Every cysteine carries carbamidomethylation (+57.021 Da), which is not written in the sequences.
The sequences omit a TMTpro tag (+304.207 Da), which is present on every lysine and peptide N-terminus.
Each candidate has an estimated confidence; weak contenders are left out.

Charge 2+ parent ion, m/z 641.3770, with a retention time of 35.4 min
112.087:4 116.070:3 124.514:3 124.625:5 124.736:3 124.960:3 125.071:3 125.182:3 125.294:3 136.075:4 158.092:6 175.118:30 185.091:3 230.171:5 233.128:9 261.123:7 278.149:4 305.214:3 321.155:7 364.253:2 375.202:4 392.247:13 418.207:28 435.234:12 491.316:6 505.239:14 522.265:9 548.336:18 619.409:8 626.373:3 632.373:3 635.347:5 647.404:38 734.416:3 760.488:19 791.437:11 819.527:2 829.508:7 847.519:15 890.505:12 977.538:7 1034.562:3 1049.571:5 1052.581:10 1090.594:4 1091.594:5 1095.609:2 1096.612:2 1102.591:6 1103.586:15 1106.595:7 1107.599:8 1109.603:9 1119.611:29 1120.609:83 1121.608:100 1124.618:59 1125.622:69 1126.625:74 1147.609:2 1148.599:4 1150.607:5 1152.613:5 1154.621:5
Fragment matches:
175.118  y1 +R
435.234  y3 +PY
522.265  y4 +S
635.347  y5 +I
734.416  y6 +V
791.437  y7 +G
890.505  y8 +V
392.247  b1 +S
491.316  b2 +V
548.336  b3 +G
647.404  b4 +V
760.488  b5 +I
847.519  b6 +S
158.092  y1-NH3
321.155  y2-NH3
418.207  y3-NH3
505.239  y4-NH3
829.508  b6-H2O
364.253  a1
619.409  a4
819.527  a6
632.373  prec-H2O++
112.087  imm(R-NH3)
136.075  imm(Y)
305.214  whole tag
Ranked matches:
- SVGVISPYR, probability 99%
Elemental formula: C52[13C]7H97N13[15N]2O16; Calculated monoisotopic mass: 1280.7413 Da; Precursor error: -1.5 ppm; Explained intensity: 32%; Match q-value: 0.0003; Precursor neutral mass: 1280.739 Da; Stretches of unproven order: P7-Y8

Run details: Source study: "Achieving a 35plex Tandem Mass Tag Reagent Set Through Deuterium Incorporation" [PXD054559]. The sample analysed here came from Homo sapiens. Sample conditions: material: cells. Digestion of the proteins employed trypsin. Note that fragmentation was by HCD.